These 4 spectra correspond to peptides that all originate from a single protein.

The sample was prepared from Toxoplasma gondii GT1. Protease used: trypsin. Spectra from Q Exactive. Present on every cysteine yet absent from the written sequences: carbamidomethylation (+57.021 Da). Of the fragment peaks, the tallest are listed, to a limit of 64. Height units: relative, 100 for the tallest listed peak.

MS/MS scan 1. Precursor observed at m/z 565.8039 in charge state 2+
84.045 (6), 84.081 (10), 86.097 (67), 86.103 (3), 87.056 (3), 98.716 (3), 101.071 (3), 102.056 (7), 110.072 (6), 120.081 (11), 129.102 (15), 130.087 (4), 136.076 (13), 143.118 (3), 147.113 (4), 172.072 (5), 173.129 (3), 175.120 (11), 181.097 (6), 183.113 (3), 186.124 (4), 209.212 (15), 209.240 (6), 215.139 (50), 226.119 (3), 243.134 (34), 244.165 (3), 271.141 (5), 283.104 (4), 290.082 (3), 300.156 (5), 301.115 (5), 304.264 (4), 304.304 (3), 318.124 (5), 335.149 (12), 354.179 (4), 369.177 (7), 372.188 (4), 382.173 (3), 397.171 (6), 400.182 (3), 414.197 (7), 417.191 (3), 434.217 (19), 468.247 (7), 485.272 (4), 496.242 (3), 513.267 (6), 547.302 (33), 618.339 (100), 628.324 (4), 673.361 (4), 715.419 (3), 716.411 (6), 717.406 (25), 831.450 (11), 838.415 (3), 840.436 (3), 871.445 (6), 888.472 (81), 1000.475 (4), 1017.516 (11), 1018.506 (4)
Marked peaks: 175.120 y1; 335.149 y2; 434.217 y3; 547.302 y4; 618.339 y5; 717.406 y6; 831.450 y7; 888.472 y8; 1017.516 y9; 243.134 b2; 300.156 b3; 414.197 b4; 513.267 b5; 318.124 y2-NH3; 417.191 y3-NH3; 871.445 y8-NH3; 397.171 b4-NH3; 496.242 b5-NH3; 215.139 a2; 485.272 a5; 172.072 internal GN; 271.141 internal GNV; 283.104 internal EGN-H2O; 301.115 internal EGN; 400.182 internal EGNV; 84.045 imm. E-H2O; 86.097 imm. L/I; 87.056 imm. N; 102.056 imm. E
Assignment: LEGNVALVCR, 0.99

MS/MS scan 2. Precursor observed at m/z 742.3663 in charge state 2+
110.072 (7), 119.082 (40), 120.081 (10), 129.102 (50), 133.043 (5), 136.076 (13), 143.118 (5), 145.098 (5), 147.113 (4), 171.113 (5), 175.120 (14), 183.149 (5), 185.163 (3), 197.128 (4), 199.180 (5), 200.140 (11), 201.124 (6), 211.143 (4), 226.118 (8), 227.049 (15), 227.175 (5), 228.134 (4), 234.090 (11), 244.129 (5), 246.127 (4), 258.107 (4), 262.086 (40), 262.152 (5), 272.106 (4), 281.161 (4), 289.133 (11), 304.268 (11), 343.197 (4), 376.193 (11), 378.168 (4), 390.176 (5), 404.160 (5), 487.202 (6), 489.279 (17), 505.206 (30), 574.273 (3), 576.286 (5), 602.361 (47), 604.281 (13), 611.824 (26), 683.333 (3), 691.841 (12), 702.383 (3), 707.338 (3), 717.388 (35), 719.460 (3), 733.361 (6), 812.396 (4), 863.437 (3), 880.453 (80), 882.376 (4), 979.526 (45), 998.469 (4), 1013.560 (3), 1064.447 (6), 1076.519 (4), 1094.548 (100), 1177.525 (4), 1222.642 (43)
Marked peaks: 175.120 y1; 262.152 y2; 376.193 y3; 489.279 y4; 602.361 y5; 717.388 y6; 880.453 y7; 979.526 y8; 1094.548 y9; 1222.642 y10; 611.824 y10^2+; 691.841 y11^2+; 262.086 b2; 390.176 b3; 505.206 b4; 604.281 b5; 882.376 b7; 863.437 y7-NH3; 683.333 y11-NH3^2+; 487.202 b4-H2O; 234.090 a2; 733.361 prec-H2O^2+; 199.180 internal LL-CO; 200.140 internal LN-CO; 227.175 internal LL; 228.134 internal LN; 244.129 internal KD; 289.133 internal CK; 343.197 internal KDV; 378.168 internal DVY; 404.160 internal CKD; 133.043 imm. C(cam); 136.076 imm. Y
Assignment: TCKDVYDLLNSR, 0.99

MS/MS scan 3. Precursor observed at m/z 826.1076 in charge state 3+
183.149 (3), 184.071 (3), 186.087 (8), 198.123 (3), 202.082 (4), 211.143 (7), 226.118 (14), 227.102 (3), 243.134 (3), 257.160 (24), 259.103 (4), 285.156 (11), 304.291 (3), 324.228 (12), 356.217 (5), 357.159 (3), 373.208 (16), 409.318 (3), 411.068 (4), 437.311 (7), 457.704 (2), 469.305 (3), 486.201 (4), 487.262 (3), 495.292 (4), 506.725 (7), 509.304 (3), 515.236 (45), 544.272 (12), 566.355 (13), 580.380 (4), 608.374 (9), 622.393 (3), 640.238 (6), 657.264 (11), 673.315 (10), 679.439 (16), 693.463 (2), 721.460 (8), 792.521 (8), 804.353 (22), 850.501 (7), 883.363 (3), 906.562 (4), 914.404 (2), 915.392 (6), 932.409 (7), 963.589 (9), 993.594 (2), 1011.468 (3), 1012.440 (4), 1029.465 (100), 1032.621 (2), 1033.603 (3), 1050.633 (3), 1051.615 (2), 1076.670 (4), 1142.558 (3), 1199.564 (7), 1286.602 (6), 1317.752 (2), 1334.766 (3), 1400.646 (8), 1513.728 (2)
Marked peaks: 373.208 y3; 544.272 y5; 673.315 y6; 804.353 y7; 932.409 y8; 1029.465 y9; 515.236 y9^2+; 1142.558 y10; 1199.564 y11; 1286.602 y12; 1400.646 y13; 1513.728 y14; 186.087 b3; 285.156 b4; 495.292 b6; 608.374 b7; 721.460 b8; 850.501 b9; 963.589 b10; 1076.670 b11; 1334.766 b14; 914.404 y8-H2O; 915.392 y8-NH3; 457.704 y8-H2O^2+; 1012.440 y9-NH3; 506.725 y9-NH3^2+; 257.160 a4; 580.380 a7; 693.463 a8; 183.149 internal PL-CO; 184.071 internal NS-H2O; 198.123 internal PQ-CO; 202.082 internal NS; 211.143 internal PL; 226.118 internal PQ; 227.102 internal PE; 243.134 internal IE; 259.103 internal NSG; 324.228 internal PLL; 356.217 internal LIE; 357.159 internal PQM; 437.311 internal PLLI; 469.305 internal LLIE; 486.201 internal PQME; 566.355 internal PLLIE; 657.264 internal PQMEGN; 679.439 internal PLLIEL
Assignment: AGGVPLLIELINSGLPQMEGNPEK, 0.99

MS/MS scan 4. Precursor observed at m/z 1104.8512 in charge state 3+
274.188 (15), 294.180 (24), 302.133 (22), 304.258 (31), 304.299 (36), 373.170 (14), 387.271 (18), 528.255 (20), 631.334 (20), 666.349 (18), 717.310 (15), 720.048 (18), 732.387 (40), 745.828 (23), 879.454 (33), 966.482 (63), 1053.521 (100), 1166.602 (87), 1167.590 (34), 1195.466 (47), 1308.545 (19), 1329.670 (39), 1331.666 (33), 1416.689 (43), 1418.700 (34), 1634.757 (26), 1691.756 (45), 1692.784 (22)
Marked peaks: 274.188 y2; 387.271 y3; 631.334 y5; 732.387 y6; 879.454 y7; 966.482 y8; 1053.521 y9; 1166.602 y10; 1329.670 y11; 1416.689 y12; 1634.757 y14; 302.133 b3; 373.170 b4; 717.310 b8; 1195.466 b12; 1308.545 b13
Assignment: TAEAGSAEYDEALVTLGSMSYISSFTDEIVR, 0.99

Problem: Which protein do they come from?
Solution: Putative anonymous antigen-1 (TGGT1_312630, S7W1P0).